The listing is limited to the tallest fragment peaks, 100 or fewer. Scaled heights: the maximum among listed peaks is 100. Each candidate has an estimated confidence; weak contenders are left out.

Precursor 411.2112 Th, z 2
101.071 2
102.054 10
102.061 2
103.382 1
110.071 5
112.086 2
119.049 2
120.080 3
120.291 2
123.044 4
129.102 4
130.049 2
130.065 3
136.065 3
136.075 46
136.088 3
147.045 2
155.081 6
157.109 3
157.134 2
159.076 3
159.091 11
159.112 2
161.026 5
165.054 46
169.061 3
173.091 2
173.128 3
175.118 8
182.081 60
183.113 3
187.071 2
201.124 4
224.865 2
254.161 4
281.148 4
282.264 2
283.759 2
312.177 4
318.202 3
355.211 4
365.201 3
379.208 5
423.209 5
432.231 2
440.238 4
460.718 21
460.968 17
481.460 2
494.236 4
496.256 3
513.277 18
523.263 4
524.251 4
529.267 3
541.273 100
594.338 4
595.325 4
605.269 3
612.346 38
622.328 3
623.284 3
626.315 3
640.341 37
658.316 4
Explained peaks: 541.273 -> b5, 182.081 -> y1, 136.075 -> immonium Y, 612.346 -> a6, 640.341 -> b6, 513.277 -> a5, 102.054 -> immonium E, 254.161 -> b2, 523.263 -> b5-H2O, 355.211 -> b3, 524.251 -> b5-NH3, 281.148 -> y2, 622.328 -> b6-H2O, 159.076 -> TG internal, 169.061 -> GE-H2O internal, 112.086 -> immonium R-NH3, 187.071 -> GE internal
Potential peptides:
  RPTGEVY - moderate

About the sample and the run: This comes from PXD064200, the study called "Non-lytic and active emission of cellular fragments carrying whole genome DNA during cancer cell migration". The sample analysed here came from Mus musculus. Enzyme used for proteolysis: trypsin. The peptides were measured on Orbitrap Fusion.